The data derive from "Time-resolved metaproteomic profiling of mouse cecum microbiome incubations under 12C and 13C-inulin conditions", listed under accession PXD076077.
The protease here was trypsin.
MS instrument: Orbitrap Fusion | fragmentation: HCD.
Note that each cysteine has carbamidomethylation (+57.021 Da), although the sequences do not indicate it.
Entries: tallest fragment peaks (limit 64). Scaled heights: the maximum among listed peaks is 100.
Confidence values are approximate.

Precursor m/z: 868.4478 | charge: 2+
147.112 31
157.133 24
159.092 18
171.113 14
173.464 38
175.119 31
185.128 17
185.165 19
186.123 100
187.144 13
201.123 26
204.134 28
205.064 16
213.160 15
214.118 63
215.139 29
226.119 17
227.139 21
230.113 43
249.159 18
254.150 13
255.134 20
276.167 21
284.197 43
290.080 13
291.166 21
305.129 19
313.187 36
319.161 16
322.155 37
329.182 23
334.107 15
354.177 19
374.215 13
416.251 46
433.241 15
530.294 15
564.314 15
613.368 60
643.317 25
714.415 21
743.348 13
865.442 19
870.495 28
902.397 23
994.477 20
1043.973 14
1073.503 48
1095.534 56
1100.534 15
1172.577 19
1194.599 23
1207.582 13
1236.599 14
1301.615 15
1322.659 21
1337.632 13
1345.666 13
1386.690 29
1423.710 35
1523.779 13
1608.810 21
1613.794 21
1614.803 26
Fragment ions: y1+ +K at 147.112 | y4+ +PTA at 416.251 | y5+ +N at 530.294 | y8+ +TSF at 865.442 | y9+ +E at 994.477 | y10+ +T at 1095.534 | y11+ +V at 1194.599 | b2+ +NV at 214.118 | y2-NH3+ at 201.123 | a2+ at 186.123 | internal-ITGG at 329.182
ID: NVITGGVTETSFNPTAK
Reliability: 0.99
Alternatives: nothing close
Modified residues: none | Molecular formula: C75H122N20O27 | Monoisotopic mass: 1734.8788 Da | Precursor error: +1.3 ppm | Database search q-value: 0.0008 | Precursor neutral mass: 1734.881 Da | Order taken from the database: N1-V2, I3-G6, T10-F12, P14-A16